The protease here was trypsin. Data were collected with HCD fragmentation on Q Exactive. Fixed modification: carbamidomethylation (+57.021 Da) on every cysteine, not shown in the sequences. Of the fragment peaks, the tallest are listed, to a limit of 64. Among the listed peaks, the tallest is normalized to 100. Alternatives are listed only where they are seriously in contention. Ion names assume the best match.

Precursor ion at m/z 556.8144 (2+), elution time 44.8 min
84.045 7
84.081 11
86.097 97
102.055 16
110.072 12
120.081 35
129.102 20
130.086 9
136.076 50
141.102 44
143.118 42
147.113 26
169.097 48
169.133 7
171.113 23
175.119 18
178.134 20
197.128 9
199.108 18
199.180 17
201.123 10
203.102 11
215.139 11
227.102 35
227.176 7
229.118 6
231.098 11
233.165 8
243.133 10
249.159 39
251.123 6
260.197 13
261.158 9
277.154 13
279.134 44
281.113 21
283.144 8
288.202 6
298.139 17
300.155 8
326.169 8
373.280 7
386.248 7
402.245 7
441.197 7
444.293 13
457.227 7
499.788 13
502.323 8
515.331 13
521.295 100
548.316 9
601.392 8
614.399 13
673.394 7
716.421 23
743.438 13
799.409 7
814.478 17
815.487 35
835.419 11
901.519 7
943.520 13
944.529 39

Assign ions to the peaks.
y1	147.113
y2	260.197
y3	373.280
y4	502.323
y5	601.392
y6	716.421
y7	815.487
y8	944.529
y9 2+	521.295
b2	169.097
b3	298.139
y1-H2O	129.102
y1-NH3	130.086
b8-H2O	835.419
a2	141.102
int PEV	326.169
int PEVD	441.197
int DVEL	457.227
immonium E-H2O	84.045
immonium K-NH3	84.081
immonium L/I	86.097
immonium E	102.055

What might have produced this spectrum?
APEVDVELLK, 99%
Apparently also in the isolation window: GIEAEVINLR (2+, m/z 557.32): b2 171.113, y1 175.119, y2 288.202, b3 300.155, y3 402.245, y4 515.331, y5 614.399, y6 743.438, y7 814.478, y8 943.520